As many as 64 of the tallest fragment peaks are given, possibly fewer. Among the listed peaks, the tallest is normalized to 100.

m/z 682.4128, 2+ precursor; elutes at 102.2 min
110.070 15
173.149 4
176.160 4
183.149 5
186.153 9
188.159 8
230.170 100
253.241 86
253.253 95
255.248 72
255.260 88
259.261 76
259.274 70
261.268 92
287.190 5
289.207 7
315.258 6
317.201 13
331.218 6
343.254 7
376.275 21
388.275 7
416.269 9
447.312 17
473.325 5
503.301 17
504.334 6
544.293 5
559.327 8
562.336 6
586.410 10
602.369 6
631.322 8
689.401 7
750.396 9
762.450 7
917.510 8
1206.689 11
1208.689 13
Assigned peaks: 230.17 is intact tag, 289.21 is a1, 317.20 is b1, 376.28 is y1, 388.28 is a2, 416.27 is b2, 447.31 is y2, 503.30 is b3, 562.34 is y3, 602.37 is b4, 689.40 is b5, 762.45 is y5, 917.51 is b7
Putative IDs:
  [TMT6plex]-SVSVSLDAK[TMT6plex] - 90%
PTMs: a TMT 6/10/11-plex tag on the N-terminus and a TMT 6/10/11-plex tag on K9; Theoretical neutral mass: 1362.8124 Da; Share of listed intensity explained: 24%; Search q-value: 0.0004; Protein: UDP-glucose:glycoprotein glucosyltransferase (MGAL_10B055210, A0A8B6CDP2); Species: Mytilus galloprovincialis; Observed mass: 1362.811 Da

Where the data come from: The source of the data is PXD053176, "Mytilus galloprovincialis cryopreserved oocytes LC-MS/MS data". The sample under study is from Mytilus galloprovincialis. Sample details: material: oocytes; multiplexed conditions: seawater control, DMSO 1.5 M, ethylene glycol 1.5 M, each cryoprotectant with flash freezing or monitored slow freezing; fraction: 5. The digesting enzyme was trypsin. Instrument: LTQ Orbitrap Elite.